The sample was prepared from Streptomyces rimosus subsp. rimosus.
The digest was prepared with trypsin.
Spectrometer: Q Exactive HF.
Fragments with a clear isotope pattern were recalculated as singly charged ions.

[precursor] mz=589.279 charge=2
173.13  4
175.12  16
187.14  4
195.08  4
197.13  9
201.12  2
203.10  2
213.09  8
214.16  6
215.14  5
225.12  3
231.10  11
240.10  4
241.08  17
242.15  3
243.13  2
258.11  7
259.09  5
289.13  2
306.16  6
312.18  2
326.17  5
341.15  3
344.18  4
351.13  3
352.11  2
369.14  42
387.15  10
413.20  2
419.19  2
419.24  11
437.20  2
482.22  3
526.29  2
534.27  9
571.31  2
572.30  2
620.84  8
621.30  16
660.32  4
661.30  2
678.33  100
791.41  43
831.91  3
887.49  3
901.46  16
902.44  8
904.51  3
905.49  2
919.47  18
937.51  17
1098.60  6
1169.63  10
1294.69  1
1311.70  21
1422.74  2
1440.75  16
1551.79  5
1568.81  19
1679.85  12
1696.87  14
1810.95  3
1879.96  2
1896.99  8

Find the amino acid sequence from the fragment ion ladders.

Charge 2+ and m/z 589.279 put the neutral mass of the precursor at 1176.543 Da.

y series, C-terminal end first, starting from the mass of water plus a proton (19.018):
y1 175.12: +156.10 = R
y2 306.16: +131.04 = M
y3 419.24: +113.08 = L/I
y4 534.27: +115.03 = D
y5 621.30: +87.03 = S
y6 678.33: +57.03 = G
y7 791.41: +113.08 = L/I
y8 919.47: +128.06 = Q
From the final y ion to the whole peptide (MH+): 258.08 = tentatively E + E

From a start of one proton (1.007), the b ions read from the N-terminal end:
b2 259.09: +258.08 = tentatively E + E
b3 387.15: +128.06 = Q

Together the steps give <gap 258.08>QLGSDLMR, with each open stretch written as its mass. Leu and Ile weigh the same, so both are written L.

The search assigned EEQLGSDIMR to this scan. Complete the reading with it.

258.08 Da is EE, whose residues add up to 258.085.
Its calculated mass is 1176.544 Da, and the precursor gives 1176.543.

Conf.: confident, 99%
Annotation:
678.33	y6
791.41	y7
369.14	b3-H2O
919.47	y8
241.08	b2-H2O
901.46	y8-H2O
621.30	y5
175.12	y1
231.10	a2
419.24	y3
387.15	b3
534.27	y4
902.44	y8-NH3
258.11	internal EQ
306.16	y2
214.16	internal QL-CO
259.09	b2
660.32	y6-H2O
240.10	internal EQ-H2O
242.15	internal QL
482.22	b4-H2O
661.30	y6-NH3
289.13	y2-NH3